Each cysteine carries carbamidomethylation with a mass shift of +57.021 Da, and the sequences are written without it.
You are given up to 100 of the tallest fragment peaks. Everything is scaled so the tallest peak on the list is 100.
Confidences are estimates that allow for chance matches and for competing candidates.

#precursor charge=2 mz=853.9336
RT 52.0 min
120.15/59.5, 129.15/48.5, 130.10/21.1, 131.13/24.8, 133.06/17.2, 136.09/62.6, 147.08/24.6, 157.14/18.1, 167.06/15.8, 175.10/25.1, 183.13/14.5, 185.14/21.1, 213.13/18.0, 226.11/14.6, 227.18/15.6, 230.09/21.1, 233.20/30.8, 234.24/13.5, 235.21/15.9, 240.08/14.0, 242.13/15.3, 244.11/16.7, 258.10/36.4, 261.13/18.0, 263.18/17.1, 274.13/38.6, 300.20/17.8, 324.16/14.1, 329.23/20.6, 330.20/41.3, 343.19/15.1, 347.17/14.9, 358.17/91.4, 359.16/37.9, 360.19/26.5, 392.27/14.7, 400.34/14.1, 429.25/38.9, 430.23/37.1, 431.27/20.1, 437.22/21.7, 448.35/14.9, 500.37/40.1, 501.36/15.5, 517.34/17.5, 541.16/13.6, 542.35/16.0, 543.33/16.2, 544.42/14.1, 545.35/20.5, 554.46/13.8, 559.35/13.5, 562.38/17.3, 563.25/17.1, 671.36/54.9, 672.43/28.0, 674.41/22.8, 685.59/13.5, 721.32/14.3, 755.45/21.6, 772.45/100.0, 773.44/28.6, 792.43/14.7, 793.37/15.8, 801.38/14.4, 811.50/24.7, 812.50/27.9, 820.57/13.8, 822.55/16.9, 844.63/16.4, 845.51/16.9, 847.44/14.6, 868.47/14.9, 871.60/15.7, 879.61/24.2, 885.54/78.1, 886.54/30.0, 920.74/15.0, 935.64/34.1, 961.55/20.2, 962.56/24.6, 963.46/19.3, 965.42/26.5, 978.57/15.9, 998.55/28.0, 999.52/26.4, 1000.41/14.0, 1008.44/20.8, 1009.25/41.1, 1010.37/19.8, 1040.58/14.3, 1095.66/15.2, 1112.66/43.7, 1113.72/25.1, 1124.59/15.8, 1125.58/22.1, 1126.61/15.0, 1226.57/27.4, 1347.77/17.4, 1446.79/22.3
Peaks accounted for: 175.10 = y1 +R; 500.37 = y4 +PNN; 671.36 = y6 +GN; 772.45 = y7 +T; 885.54 = y8 +I; 998.55 = y9 +L; 1112.66 = y10 +N; 1446.79 = y14; 261.13 = b2 +FL; 822.55 = b8; 935.64 = b9 +I; 157.14 = y1-H2O; 755.45 = y7-NH3; 868.47 = y8-NH3; 1095.66 = y10-NH3; 300.20 = b3-H2O; 233.20 = a2; 136.09 = immonium Y; 501.36 = y4 13C; 672.43 = y6 13C; 773.44 = y7 13C; 886.54 = y8 13C; 1113.72 = y10 13C
Peptide: FLGGGYNLITGNPNNR, confident
PTMs: none
Calculated mass: 1705.8536 Da
Precursor mass error: -0.6 ppm
Intensity explained: 32%
Organism: Exaiptasia diaphana
Measured neutral mass: 1705.853 Da

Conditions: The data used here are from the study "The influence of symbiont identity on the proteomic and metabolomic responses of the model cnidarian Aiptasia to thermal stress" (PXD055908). The material is from Exaiptasia diaphana. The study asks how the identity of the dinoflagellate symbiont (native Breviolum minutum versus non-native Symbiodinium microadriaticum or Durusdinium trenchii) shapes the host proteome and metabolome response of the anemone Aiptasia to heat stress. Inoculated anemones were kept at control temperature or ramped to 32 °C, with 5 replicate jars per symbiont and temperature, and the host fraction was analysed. Recorded for this sample: material: host tissue fraction (symbionts removed). Digest: trypsin. For these measurements the instrument was Orbitrap Fusion Lumos and fragmentation was done by HCD. Low-resolution MS/MS; allow 0.5 m/z on fragment masses.